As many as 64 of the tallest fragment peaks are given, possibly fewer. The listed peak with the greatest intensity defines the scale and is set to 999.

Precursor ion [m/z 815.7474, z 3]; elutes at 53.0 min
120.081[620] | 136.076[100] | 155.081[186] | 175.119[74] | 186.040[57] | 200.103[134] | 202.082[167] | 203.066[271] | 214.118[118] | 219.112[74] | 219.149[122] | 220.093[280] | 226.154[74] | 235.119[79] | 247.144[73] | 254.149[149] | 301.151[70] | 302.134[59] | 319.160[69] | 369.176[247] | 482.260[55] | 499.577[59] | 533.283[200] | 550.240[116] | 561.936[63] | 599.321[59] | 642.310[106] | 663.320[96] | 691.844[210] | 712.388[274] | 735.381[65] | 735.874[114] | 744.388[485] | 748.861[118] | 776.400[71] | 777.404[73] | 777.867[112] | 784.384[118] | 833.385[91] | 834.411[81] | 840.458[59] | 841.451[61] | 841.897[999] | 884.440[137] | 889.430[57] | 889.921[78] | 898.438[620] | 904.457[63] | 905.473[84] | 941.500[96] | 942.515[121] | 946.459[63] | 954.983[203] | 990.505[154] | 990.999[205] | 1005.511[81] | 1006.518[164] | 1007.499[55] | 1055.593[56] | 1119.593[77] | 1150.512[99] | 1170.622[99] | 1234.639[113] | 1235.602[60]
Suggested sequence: GAPHGIPTTHADQVNADLLAFVNS (probable, 90%)
Elemental formula: C107H165N31O35; Calculated monoisotopic mass: 2444.2084 Da; Mass error: +4.9 ppm; Matched intensity: 55%; Bonds covered: 11 of 23; Precursor neutral mass: 2444.220 Da; Residues the ladder does not order: G1-I6, P7-Q13, N23-S24
Peak annotations:
120.081 → Imm-F
202.082 → y2-H2O
203.066 → y2-NH3
214.118 → int VN
219.112 → int AF
219.149 → int FV-CO
220.093 → y2
235.119 → int PH
247.144 → int FV
301.151 → y3-H2O
302.134 → y3-NH3
319.160 → y3
533.283 → b6
642.310 → b13^2
691.844 → b14^2
748.861 → b15^2
784.384 → b16^2
833.385 → b17-NH3^2
841.897 → b17^2
889.430 → b18-H2O^2
889.921 → b18-NH3^2
898.438 → b18^2
954.983 → b19^2
990.505 → b20^2
990.999 → b20^2 iso1

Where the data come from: The sample was digested using trypsin. Fragmentation was carried out by HCD, with Q Exactive as the instrument.